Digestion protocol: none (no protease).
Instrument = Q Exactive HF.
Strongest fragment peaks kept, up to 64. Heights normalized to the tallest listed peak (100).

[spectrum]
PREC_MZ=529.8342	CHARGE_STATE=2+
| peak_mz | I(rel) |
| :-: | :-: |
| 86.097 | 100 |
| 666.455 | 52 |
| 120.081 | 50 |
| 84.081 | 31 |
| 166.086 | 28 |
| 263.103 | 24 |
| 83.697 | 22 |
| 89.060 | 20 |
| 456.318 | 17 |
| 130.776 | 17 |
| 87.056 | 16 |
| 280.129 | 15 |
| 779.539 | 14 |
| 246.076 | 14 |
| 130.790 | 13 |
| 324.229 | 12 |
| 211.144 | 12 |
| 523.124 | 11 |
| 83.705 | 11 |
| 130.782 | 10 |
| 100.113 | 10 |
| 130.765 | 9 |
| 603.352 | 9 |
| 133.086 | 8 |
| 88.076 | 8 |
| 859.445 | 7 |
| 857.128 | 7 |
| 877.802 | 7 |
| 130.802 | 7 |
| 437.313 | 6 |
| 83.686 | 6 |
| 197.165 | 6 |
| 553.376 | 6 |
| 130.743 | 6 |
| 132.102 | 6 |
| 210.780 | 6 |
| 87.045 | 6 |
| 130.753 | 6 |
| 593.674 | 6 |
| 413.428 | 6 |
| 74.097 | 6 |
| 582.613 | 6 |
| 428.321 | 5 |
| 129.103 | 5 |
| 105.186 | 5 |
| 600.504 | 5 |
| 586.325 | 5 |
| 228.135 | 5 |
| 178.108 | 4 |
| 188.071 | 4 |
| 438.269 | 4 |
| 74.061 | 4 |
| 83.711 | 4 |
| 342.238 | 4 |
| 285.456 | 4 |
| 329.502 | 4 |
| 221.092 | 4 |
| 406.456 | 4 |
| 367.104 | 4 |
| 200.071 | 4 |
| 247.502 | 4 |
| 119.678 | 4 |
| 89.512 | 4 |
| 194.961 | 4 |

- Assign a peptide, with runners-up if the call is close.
  KTILPLINF [confident, 99%]

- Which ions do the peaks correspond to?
  86.097 -> immonium L/I | 666.455 -> b6 | 120.081 -> immonium F | 84.081 -> immonium K-NH3 | 166.086 -> y1 | 263.103 -> y2-NH3 | 456.318 -> b4 | 87.056 -> immonium N | 280.129 -> y2 | 779.539 -> b7 | 324.229 -> int ILP | 211.144 -> int LP | 603.352 -> y5 | 437.313 -> int ILPL | 553.376 -> b5 | 428.321 -> a4 | 586.325 -> y5-NH3 | 228.135 -> int IN | 438.269 -> int PLIN | 74.061 -> immonium T

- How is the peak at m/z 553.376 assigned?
  m/z 553.376 is assigned as b5, that is, the first 5 residues (KTILP), charge 1+.

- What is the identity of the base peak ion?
  At m/z 86.097 the ion is immonium L/I, which denotes the immonium ion of leucine or isoleucine.